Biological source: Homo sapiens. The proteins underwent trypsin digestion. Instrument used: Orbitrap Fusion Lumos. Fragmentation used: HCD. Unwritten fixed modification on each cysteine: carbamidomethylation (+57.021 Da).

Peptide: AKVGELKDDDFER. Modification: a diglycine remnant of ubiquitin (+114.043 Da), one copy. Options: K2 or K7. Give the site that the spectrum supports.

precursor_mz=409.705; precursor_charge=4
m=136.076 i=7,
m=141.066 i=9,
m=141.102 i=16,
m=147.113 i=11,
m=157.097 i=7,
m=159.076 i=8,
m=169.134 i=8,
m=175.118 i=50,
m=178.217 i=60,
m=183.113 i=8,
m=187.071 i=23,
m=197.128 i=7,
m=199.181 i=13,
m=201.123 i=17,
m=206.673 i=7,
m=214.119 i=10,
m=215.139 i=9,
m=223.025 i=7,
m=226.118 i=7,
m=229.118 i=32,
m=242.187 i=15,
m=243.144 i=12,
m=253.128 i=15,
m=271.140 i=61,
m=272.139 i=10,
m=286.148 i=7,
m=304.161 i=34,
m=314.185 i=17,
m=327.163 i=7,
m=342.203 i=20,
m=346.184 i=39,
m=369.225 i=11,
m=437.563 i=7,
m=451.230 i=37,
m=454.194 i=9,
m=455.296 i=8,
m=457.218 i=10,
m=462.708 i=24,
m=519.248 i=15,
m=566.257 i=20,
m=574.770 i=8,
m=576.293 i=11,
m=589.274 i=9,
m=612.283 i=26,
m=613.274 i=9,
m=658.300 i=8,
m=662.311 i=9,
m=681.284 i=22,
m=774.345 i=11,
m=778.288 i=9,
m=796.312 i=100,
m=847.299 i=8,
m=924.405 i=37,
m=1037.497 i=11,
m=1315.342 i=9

Agreement with y(7)^2 at 462.708, y(10)^2 at 612.283 and y(7) at 924.405 is found for K2 but not for K7. Site: K2. Peptide: AK(gg)VGELKDDDFER.

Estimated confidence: 99%
Explained peaks: 157.097 VG internal; 159.076 GE-CO internal; 175.118 y(1); 187.071 GE internal; 226.118 y(3)^2; 242.187 LK internal; 286.148 y(2)-H2O; 304.161 y(2); 314.185 b(2); 451.230 y(3); 454.194 y(7)-NH3^2; 462.708 y(7)^2; 519.248 y(8)^2; 566.257 y(4); 574.770 y(9)-H2O^2; 612.283 y(10)^2; 681.284 y(5); 796.312 y(6); 924.405 y(7); 1037.497 y(8)